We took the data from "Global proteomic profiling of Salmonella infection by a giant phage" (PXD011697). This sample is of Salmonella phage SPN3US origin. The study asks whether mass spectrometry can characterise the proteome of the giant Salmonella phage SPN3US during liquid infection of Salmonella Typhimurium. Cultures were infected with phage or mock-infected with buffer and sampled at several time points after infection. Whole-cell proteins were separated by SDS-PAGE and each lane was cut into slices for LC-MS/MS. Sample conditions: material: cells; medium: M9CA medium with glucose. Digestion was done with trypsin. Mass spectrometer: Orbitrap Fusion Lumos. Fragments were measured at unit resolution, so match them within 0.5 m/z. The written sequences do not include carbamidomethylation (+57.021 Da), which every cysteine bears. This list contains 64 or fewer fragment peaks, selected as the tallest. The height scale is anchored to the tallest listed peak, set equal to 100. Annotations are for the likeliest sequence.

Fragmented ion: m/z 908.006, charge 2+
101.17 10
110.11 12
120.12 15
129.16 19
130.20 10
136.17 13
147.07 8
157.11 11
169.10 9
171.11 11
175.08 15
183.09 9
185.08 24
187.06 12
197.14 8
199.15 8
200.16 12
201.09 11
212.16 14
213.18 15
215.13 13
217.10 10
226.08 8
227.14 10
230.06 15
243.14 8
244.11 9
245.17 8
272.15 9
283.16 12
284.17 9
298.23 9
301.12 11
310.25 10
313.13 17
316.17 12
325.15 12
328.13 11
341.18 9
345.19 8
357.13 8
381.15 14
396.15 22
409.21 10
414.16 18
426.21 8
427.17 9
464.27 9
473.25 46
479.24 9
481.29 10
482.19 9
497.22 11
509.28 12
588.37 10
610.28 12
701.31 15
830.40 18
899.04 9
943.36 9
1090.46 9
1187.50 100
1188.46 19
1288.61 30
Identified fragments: 175.08 = y_1, 473.25 = y_4, 588.37 = y_5, 701.31 = y_6, 830.40 = y_7, 943.36 = y_8, 1090.46 = y_9, 1187.50 = y_10, 1288.61 = y_11, 185.08 = b_2, 313.13 = b_3, 414.16 = b_4, 396.15 = b_4-H2O, 509.28 = b_5-H2O, 610.28 = b_6-H2O, 157.11 = a_2, 899.04 = prec-H2O++, 120.12 = immonium F, 1188.46 = y_10 isotope
Ranked matches:
#1 LAQTLTPFIEIDALNR, probability 99%
Formula: C82H135N21O25 | Calculated monoisotopic mass: 1813.9938 Da | Explained intensity: 46% | Cleavages seen: 12 of 15 | Observed mass: 1813.997 Da | Order not fixed by the main ion series: L1-A2, A13-N15